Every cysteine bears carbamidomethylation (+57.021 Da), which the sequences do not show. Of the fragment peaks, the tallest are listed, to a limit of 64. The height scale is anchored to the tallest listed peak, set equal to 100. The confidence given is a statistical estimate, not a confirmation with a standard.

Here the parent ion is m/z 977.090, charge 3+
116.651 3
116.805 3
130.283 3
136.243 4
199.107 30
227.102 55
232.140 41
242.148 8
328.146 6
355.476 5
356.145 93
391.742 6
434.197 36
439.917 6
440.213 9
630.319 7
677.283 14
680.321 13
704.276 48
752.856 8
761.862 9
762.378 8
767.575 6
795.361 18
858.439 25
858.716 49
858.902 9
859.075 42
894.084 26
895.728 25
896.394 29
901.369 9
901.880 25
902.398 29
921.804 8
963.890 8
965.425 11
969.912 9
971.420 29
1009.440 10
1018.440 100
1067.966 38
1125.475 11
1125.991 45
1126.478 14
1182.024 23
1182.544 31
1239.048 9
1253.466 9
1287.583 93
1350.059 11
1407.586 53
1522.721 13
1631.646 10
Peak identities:
232.140  y2
434.197  y4
677.283  y7
1253.466  y13
704.276  y15^2
1631.646  y17
901.369  y19^2
969.912  y20^2
1018.440  y21^2
1067.966  y22^2
1125.475  y23^2
1182.024  y24^2
1239.048  y25^2
1287.583  y26^2
858.716  y26^3
227.102  b2
356.145  b3
680.321  b6
795.361  b7
1522.721  b14
761.862  b14^2
1009.440  y21-H2O^2
752.856  b14-H2O^2
199.107  a2
328.146  a3
971.420  prec-NH3^3
440.213  int PNLD
Peptide matches:
* PEEPNLDVPHGISHPGSSGESEAGDSDGR - very likely
Modifications: none | Monoisotopic mass: 2928.2758 Da | Explained intensity: 64% | Taxon: Homo sapiens | Observed mass: 2928.248 Da

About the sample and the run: The sample is from Homo sapiens. The data were collected using HCD fragmentation.